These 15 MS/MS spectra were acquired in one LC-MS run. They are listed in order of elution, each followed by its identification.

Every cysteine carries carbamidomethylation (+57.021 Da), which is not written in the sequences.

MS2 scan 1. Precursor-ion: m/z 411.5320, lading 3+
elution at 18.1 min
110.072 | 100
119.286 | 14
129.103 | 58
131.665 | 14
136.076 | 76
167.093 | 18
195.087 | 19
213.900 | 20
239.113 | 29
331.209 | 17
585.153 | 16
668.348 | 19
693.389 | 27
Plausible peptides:
1) THYYEAHGVR [90%]
Mass error: +0.6 ppm
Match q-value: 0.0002
Precursor neutral mass: 1231.574 Da
Peak labels: 110.072 -> imm(H) | 136.076 -> imm(Y) | 167.093 -> int HG-CO | 195.087 -> int HG | 239.113 -> b2 | 331.209 -> y3 | 668.348 -> y6

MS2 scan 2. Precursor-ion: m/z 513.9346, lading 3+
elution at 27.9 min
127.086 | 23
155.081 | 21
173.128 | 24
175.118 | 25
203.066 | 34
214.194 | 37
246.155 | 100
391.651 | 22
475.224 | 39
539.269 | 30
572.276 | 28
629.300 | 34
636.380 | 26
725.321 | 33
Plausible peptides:
1) SIRPVTAADGPGGDAR [90%]
Mass error: +1.2 ppm
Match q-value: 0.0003
Precursor neutral mass: 1538.782 Da
Peak labels: 127.086 -> int GP-CO | 155.081 -> int GP | 173.128 -> a2 | 175.118 -> y1 | 246.155 -> y2 | 475.224 -> y5 | 572.276 -> y6 | 629.300 -> y7 | 636.380 -> b6-H2O

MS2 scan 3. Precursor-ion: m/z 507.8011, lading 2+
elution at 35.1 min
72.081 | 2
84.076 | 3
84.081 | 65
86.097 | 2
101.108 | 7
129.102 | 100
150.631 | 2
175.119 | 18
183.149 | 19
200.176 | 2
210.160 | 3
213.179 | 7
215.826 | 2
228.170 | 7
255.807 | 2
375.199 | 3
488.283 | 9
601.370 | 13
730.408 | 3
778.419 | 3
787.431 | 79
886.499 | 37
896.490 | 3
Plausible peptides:
1) KVGELLAER [99%]
Mass error: +0.7 ppm
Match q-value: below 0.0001
Precursor neutral mass: 1013.588 Da
Peak labels: 72.081 -> imm(V) | 84.081 -> imm(K-NH3) | 86.097 -> imm(L/I) | 101.108 -> a1 | 175.119 -> y1 | 200.176 -> a2 | 210.160 -> b2-H2O | 228.170 -> b2 | 375.199 -> y3 | 488.283 -> y4 | 601.370 -> y5 | 730.408 -> y6 | 787.431 -> y7 | 886.499 -> y8

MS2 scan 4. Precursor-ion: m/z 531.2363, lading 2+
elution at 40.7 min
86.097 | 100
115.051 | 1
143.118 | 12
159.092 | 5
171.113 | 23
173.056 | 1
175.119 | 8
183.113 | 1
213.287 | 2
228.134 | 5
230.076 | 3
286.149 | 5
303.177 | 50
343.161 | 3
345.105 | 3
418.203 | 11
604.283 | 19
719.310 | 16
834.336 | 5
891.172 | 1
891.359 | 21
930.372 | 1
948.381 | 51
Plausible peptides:
1) LGGDDWDQR [99%]
Mass error: +0.6 ppm
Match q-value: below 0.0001
Precursor neutral mass: 1060.458 Da
Peak labels: 86.097 -> imm(L/I) | 115.051 -> int GG | 143.118 -> a2 | 159.092 -> imm(W) | 171.113 -> b2 | 173.056 -> int GD | 175.119 -> y1 | 228.134 -> b3 | 230.076 -> int GGD | 286.149 -> y2-NH3 | 303.177 -> y2 | 343.161 -> b4 | 345.105 -> int GGDD | 418.203 -> y3 | 604.283 -> y4 | 719.310 -> y5 | 834.336 -> y6 | 891.359 -> y7 | 930.372 -> y8-H2O | 948.381 -> y8

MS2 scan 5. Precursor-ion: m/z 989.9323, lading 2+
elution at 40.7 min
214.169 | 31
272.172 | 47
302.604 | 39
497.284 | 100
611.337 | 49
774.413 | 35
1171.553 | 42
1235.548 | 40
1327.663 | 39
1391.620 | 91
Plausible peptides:
1) GDSGEAAGVEM(ox)ANYNPQPR [90%]
Mass error: +0.7 ppm
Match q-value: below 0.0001
Precursor neutral mass: 1977.850 Da
Peak labels: 272.172 -> y2 | 497.284 -> y4 | 1171.553 -> y10-CH4SO | 1235.548 -> y10

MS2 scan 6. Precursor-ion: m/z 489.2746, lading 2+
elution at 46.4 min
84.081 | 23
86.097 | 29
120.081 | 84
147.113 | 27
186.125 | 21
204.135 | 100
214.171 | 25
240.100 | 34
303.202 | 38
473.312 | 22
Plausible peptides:
1) QQFTGLVGK [99%]
Mass error: +0.5 ppm
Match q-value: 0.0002
Precursor neutral mass: 976.535 Da
Peak labels: 84.081 -> imm(K-NH3) | 86.097 -> imm(L/I) | 120.081 -> imm(F) | 147.113 -> y1 | 186.125 -> y2-H2O | 204.135 -> y2 | 240.100 -> b2-NH3 | 303.202 -> y3 | 473.312 -> y5

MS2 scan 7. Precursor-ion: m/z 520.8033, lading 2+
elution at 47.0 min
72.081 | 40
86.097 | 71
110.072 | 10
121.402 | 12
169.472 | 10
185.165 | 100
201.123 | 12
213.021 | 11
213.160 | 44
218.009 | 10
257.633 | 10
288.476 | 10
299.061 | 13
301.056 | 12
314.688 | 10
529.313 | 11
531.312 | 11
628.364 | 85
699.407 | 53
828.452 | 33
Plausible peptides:
1) VLEAPPSLSK [90%]
Mass error: +0.7 ppm
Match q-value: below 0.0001
Precursor neutral mass: 1039.592 Da
Peak labels: 72.081 -> imm(V) | 86.097 -> imm(L/I) | 185.165 -> a2 | 201.123 -> int SL | 213.160 -> b2 | 314.688 -> y6++ | 531.312 -> y5 | 628.364 -> y6 | 699.407 -> y7 | 828.452 -> y8

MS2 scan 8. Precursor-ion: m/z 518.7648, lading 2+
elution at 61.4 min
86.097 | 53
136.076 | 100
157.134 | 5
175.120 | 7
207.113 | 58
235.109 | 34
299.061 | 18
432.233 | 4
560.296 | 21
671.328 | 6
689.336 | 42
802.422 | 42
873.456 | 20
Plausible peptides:
1) YAIEQWAR [99%]
Mass error: +1.2 ppm
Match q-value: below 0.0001
Precursor neutral mass: 1035.515 Da
Peak labels: 86.097 -> imm(L/I) | 136.076 -> imm(Y) | 175.120 -> y1 | 207.113 -> a2 | 235.109 -> b2 | 432.233 -> y3 | 560.296 -> y4 | 671.328 -> y5-H2O | 689.336 -> y5 | 802.422 -> y6 | 873.456 -> y7

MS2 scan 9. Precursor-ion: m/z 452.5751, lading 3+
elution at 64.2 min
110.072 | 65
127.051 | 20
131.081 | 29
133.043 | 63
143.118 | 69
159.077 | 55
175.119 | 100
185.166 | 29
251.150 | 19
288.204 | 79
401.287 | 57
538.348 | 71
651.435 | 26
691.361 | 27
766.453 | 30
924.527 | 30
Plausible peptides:
1) TGICGTDLHILR [99%]
Mass error: +0.6 ppm
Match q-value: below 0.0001
Precursor neutral mass: 1354.703 Da
Peak labels: 110.072 -> imm(H) | 131.081 -> a2 | 133.043 -> imm(C(cam)) | 159.077 -> b2 | 175.119 -> y1 | 251.150 -> int LH | 288.204 -> y2 | 401.287 -> y3 | 538.348 -> y4 | 651.435 -> y5 | 766.453 -> y6 | 924.527 -> y8

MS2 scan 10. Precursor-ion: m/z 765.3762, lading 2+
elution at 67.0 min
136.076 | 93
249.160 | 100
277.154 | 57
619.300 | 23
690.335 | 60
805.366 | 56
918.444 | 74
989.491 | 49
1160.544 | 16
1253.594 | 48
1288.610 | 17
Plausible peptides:
1) YIYTAIDAGCGAVR [90%]
Mass error: +2.2 ppm
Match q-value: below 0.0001
Precursor neutral mass: 1528.738 Da
Peak labels: 136.076 -> imm(Y) | 249.160 -> a2 | 277.154 -> b2 | 619.300 -> y6 | 690.335 -> y7 | 805.366 -> y8 | 918.444 -> y9 | 989.491 -> y10 | 1253.594 -> y12

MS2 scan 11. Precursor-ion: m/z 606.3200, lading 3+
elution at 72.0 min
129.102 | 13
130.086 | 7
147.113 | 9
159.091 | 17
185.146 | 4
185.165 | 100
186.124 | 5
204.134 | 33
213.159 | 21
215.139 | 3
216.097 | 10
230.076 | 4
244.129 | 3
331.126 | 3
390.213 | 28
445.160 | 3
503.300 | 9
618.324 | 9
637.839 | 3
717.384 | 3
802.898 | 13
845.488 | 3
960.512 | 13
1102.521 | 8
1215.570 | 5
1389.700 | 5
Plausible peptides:
1) VITNDGGSIDKVDIWGK [99%]
Mass error: +0.8 ppm
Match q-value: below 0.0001
Precursor neutral mass: 1815.938 Da
Peak labels: 129.102 -> y1-H2O | 130.086 -> y1-NH3 | 147.113 -> y1 | 159.091 -> imm(W) | 185.165 -> a2 | 186.124 -> y2-H2O | 204.134 -> y2 | 213.159 -> b2 | 215.139 -> int IT | 216.097 -> int TN | 230.076 -> int ND | 244.129 -> int DK | 331.126 -> int TND | 390.213 -> y3 | 503.300 -> y4 | 618.324 -> y5 | 637.839 -> y12++ | 802.898 -> y15++ | 845.488 -> y7 | 960.512 -> y8 | 1389.700 -> y13

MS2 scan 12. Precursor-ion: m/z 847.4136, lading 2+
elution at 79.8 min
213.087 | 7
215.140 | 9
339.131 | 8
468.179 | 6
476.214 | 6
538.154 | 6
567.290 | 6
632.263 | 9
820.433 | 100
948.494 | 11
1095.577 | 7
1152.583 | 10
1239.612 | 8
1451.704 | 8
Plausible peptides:
1) ELPDSGFQPGVASSFR [90%]
Mass error: +1.1 ppm
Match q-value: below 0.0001
Precursor neutral mass: 1692.813 Da
Peak labels: 213.087 -> int PD | 215.140 -> a2 | 567.290 -> y5 | 820.433 -> y8 | 948.494 -> y9 | 1152.583 -> y11 | 1239.612 -> y12 | 1451.704 -> y14

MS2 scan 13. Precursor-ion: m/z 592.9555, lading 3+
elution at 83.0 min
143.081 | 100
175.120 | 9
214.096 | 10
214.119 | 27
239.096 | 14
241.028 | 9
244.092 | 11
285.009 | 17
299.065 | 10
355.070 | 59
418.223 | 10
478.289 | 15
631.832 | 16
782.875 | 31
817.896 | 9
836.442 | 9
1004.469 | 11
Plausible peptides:
1) AAAGDEGAIADLEDRFR [90%]
Mass error: +0.5 ppm
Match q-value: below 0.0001
Precursor neutral mass: 1775.845 Da
Peak labels: 143.081 -> b2 | 175.120 -> y1 | 214.119 -> b3 | 244.092 -> int AGD | 418.223 -> y6++ | 478.289 -> y3 | 631.832 -> y11++ | 817.896 -> y15++

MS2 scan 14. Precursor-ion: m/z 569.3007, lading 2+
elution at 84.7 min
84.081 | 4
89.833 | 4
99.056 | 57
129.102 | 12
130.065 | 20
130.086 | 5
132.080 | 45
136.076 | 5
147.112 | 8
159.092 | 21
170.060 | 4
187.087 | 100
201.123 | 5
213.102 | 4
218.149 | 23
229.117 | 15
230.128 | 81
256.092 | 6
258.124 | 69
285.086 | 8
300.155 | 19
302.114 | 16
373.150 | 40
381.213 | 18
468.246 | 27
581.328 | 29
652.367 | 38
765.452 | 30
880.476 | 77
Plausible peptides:
1) AWDLALSYAK [99%]
Mass error: +0.2 ppm
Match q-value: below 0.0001
Precursor neutral mass: 1136.587 Da
Peak labels: 84.081 -> imm(K-NH3) | 129.102 -> y1-H2O | 130.086 -> y1-NH3 | 136.076 -> imm(Y) | 147.112 -> y1 | 159.092 -> imm(W) | 201.123 -> y2-NH3 | 218.149 -> y2 | 229.117 -> int DL | 230.128 -> a2 | 258.124 -> b2 | 300.155 -> int DLA | 302.114 -> int WD | 373.150 -> b3 | 381.213 -> y3 | 468.246 -> y4 | 581.328 -> y5 | 652.367 -> y6 | 765.452 -> y7 | 880.476 -> y8

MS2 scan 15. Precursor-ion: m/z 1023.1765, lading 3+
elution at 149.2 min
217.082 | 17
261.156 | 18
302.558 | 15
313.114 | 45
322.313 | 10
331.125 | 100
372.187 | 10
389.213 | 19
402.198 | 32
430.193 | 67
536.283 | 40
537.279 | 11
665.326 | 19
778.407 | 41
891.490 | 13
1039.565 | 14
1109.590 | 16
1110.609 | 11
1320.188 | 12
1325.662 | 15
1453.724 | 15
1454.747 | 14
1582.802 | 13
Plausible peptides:
1) DTNVLDDATVAELEKQTDAFILEFQGGK [90%]
Mass error: +1.4 ppm
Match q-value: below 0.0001
Precursor neutral mass: 3066.508 Da
Peak labels: 217.082 -> b2 | 261.156 -> y3 | 313.114 -> b3-H2O | 331.125 -> b3 | 372.187 -> y4-NH3 | 389.213 -> y4 | 402.198 -> a4 | 430.193 -> b4 | 536.283 -> y5 | 665.326 -> y6 | 778.407 -> y7 | 891.490 -> y8 | 1109.590 -> y10 | 1325.662 -> y12 | 1453.724 -> y13

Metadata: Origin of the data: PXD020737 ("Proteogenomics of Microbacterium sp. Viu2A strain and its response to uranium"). The sample is from Microbacterium sp. Shotgun proteomics of the bacterium Microbacterium sp. Viu2A exposed to 10 µM uranyl nitrate versus an unexposed control. Cells were sampled 30 min, 4 h and 24 h after exposure, and proteins were identified against a database derived from the strain's complete genome. Proteins separated briefly by SDS-PAGE, excised as polyacrylamide bands, trypsin-digested; peptides analysed by nanoLC-MS/MS on a Q Exactive HF with a 180-min gradient. The digesting enzyme was trypsin. The spectra were recorded on Q Exactive HF.